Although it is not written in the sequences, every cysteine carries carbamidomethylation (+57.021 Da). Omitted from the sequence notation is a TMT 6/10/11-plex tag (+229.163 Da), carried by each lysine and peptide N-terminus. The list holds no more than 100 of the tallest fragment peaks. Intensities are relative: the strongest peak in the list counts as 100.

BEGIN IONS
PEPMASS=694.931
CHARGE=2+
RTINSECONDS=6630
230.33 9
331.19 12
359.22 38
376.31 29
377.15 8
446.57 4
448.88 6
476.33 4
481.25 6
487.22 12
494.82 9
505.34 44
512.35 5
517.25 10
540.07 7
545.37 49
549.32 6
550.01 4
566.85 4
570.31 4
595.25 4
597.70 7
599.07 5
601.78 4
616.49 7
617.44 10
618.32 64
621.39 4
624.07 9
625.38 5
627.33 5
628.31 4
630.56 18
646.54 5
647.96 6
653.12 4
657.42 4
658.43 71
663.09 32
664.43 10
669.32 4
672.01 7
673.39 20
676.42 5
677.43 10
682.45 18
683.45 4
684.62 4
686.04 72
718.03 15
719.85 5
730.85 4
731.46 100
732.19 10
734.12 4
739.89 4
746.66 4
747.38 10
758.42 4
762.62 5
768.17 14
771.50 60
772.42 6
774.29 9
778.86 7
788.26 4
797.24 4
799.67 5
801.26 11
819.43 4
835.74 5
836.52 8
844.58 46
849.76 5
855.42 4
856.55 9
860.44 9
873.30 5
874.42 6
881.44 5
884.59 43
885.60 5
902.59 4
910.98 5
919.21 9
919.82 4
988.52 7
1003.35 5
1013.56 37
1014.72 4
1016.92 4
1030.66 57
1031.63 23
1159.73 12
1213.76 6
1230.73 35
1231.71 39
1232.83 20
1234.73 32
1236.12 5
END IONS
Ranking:
1. EWILLEK | 99%
Chemical formula: C61[13C]8H111N11[15N]2O16 | Calculated monoisotopic mass: 1387.8481 Da | Explained intensity: 56% | Bonds covered: 6 of 6 | Taxon: Homo sapiens | Residues the ladder does not order: none
Peak labels: 331.19 -> a1, 359.22 -> b1, 376.31 -> y1, 377.15 -> y1 iso1, 487.22 -> y2-H2O, 505.34 -> y2, 517.25 -> a2, 545.37 -> b2, 618.32 -> y3, 658.43 -> b3, 686.04 -> p-H2O²⁺, 731.46 -> y4, 771.50 -> b4, 772.42 -> b4 iso1, 844.58 -> y5, 856.55 -> a5, 884.59 -> b5, 885.60 -> b5 iso1, 1013.56 -> b6, 1014.72 -> b6 iso1, 1030.66 -> y6, 1031.63 -> y6 iso1

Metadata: Sample origin: Homo sapiens. Protease for the digest: trypsin. Instrument used: Orbitrap Fusion Lumos. Fragmentation used: CID. MS2 resolution: low (0.5 m/z tolerance).